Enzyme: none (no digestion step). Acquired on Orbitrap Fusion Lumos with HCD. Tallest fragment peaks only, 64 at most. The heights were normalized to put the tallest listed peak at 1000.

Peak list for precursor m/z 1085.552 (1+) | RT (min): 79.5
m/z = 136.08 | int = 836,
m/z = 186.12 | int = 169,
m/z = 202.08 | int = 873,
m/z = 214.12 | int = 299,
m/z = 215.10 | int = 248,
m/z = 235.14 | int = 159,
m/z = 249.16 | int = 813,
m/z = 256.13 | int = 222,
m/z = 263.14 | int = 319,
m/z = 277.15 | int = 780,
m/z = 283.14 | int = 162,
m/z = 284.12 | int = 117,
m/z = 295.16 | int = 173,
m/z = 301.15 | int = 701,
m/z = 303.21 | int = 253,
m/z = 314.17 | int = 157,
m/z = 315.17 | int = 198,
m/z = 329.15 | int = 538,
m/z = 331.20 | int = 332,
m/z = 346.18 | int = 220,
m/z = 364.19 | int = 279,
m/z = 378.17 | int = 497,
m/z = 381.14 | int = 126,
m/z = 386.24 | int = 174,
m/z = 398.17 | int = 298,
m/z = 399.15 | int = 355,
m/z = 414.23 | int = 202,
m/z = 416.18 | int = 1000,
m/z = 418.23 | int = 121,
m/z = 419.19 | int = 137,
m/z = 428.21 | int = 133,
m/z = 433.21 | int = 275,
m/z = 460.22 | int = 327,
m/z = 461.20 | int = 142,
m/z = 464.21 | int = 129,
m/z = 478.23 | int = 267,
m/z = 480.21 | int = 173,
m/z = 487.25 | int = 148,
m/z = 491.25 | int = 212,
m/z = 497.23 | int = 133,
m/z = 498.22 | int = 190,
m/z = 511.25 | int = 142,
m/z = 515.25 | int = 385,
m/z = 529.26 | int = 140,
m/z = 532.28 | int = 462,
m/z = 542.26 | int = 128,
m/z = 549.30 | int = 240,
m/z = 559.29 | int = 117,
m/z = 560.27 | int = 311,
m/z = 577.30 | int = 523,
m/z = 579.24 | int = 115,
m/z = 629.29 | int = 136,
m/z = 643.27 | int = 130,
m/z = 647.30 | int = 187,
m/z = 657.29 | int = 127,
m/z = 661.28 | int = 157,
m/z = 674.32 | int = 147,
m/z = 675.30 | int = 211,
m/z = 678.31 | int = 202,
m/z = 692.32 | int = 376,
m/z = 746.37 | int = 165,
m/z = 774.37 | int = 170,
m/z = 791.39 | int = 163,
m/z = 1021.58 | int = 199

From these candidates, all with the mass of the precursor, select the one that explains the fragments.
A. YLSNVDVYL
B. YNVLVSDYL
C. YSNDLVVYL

Option A. Looking at matched b and y ions, we get 7 for A, 3 for B and 3 for C.

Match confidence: 0.99
Peak annotations:
136.08 Imm-Y
249.16 a2
277.15 b2
283.14 SNV-H2O internal
295.16 y2
301.15 SNV internal
314.17 VDV internal
315.17 LSN internal
329.15 NVD internal
364.19 b3
378.17 DVY internal
414.23 LSNV internal
416.18 SNVD internal
428.21 NVDV internal
460.22 b4-H2O
461.20 b4-NH3
478.23 b4
491.25 y4-H2O
549.30 a5
559.29 b5-H2O
560.27 b5-NH3
577.30 b5
674.32 b6-H2O
675.30 b6-NH3
692.32 b6
774.37 b7-NH3
791.39 b7